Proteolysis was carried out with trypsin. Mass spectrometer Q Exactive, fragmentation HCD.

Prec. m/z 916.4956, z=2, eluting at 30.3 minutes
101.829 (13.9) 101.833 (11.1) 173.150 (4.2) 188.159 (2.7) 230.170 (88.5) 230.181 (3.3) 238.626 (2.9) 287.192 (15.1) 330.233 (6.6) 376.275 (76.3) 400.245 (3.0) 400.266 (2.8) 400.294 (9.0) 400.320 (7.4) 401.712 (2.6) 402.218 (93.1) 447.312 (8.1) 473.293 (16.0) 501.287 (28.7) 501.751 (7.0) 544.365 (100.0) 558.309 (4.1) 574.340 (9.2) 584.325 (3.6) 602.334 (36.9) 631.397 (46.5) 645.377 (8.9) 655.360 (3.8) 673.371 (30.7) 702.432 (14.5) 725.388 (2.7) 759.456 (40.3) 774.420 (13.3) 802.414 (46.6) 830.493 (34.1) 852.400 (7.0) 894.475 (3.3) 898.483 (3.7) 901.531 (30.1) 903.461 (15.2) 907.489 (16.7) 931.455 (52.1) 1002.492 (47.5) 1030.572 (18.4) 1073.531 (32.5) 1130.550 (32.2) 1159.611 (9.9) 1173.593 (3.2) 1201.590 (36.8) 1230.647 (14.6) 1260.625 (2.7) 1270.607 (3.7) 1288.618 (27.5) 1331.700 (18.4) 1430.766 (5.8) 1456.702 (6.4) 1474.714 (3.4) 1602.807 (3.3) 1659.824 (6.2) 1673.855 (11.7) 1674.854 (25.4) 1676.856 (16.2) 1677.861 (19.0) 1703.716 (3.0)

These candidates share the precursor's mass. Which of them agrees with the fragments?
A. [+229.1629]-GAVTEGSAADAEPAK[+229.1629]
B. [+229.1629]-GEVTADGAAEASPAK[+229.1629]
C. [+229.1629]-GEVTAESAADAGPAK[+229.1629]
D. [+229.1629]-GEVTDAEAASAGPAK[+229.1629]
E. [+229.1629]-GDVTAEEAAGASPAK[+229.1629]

E; [+229.1629]-GDVTAEEAAGASPAK[+229.1629]. Matching the b and y ions to the spectrum gives 7 for A, 12 for B, 7 for C, 14 for D and 26 for E.

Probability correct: 99%
Peak identities:
230.17 → cleaved tag
287.19 → b_1+
376.28 → y_1+
402.22 → b_2+
447.31 → y_2+
473.29 → a_3+
501.29 → b_3+
544.37 → y_3+
574.34 → a_4+
584.33 → b_4-H2O+
602.33 → b_4+
631.40 → y_4+
645.38 → a_5+
655.36 → b_5-H2O+
673.37 → b_5+
702.43 → y_5+
759.46 → y_6+
774.42 → a_6+
802.41 → b_6+
830.49 → y_7+
901.53 → y_8+
903.46 → a_7+
907.49 → prec-H2O++
931.46 → b_7+
1002.49 → b_8+
1030.57 → y_9+
1073.53 → b_9+
1130.55 → b_10+
1159.61 → y_10+
1173.59 → a_11+
1201.59 → b_11+
1230.65 → y_11+
1260.63 → a_12+
1270.61 → b_12-H2O+
1288.62 → b_12+
1331.70 → y_12+
1430.77 → y_13+
1456.70 → b_14+